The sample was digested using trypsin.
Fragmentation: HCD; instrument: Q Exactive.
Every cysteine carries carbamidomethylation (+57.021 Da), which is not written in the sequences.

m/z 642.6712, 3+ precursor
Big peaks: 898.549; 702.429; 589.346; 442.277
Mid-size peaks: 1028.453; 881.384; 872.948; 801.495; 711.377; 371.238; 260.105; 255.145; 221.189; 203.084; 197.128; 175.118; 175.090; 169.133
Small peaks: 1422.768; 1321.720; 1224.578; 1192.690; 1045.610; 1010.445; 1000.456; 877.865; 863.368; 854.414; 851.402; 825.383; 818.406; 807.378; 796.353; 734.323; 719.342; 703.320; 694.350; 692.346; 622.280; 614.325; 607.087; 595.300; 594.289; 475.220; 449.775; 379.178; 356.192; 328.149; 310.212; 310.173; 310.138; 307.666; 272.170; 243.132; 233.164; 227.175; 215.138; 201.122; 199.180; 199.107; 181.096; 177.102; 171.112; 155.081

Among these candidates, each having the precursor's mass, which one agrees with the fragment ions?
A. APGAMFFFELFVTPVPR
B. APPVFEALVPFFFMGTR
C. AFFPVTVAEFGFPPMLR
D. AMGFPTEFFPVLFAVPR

AMGFPTEFFPVLFAVPR, candidate D. For the b and y ions, the match counts are 3 for A, 1 for B, 1 for C and 19 for D.

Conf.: 99%
Fragment matches:
mz,ion
589.35,y5+
702.43,y6+
898.55,y8+
442.28,y4+
169.13,PV-CO internal
371.24,y3+
801.50,y7+
255.15,y2-NH3+
175.09,a2+
197.13,PV internal
881.38,b8+
260.11,b3+
203.08,b2+
175.12,y1+
1028.45,b9+
475.22,FPTE internal
272.17,y2+
1045.61,y9+
734.32,b7+
199.11,PT internal
310.14,PTE-H2O internal
328.15,PTE internal
171.11,AV internal
1192.69,y10+
449.78,y8++
181.10,PT-H2O internal
310.21,PVL internal
1010.45,b9-H2O+
1224.58,b11+
1321.72,y11+
863.37,b8-H2O+
719.34,PTEFFP internal
1000.46,a9+
1422.77,y12+